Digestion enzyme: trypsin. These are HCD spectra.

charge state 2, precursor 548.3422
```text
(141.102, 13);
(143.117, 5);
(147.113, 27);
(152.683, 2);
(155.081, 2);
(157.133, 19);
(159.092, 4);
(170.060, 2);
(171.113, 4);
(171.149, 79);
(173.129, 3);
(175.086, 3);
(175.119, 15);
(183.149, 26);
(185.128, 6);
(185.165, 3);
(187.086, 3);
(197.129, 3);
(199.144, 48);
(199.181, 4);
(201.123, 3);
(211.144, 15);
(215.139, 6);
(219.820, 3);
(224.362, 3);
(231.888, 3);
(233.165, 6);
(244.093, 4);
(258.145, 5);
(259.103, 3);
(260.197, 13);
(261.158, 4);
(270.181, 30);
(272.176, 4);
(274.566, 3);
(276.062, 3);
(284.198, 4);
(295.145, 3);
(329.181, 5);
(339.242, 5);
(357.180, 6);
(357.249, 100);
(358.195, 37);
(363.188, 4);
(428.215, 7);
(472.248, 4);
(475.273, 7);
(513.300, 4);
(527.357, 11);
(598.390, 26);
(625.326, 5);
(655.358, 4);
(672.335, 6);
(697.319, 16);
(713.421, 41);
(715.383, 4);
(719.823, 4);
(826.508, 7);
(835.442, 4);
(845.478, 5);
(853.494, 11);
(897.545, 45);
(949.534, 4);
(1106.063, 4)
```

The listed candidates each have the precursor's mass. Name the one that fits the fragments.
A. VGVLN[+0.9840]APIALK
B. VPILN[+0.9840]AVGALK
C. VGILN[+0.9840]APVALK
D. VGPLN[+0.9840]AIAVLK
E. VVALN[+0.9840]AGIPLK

E, namely VVALN[+0.9840]AGIPLK.

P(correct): 99%
Fragment matches: y1 +K 147.113, y2 +L 260.197, y3 +P 357.249, y5 +GI 527.357, y6 +A 598.390, y7 +N[+0.9840] 713.421, y8 +L 826.508, y9 +A 897.545, b2 +VV 199.144, b3 +A 270.181, y3-H2O 339.242, a2 171.149, int VA-CO 143.117, int AL-CO 157.133, int VA 171.113, int IP-CO 183.149, int AL 185.128, int IP 211.144, int N[+0.9840]AG 244.093, int VAL 284.198, int LN[+0.9840]AG 357.180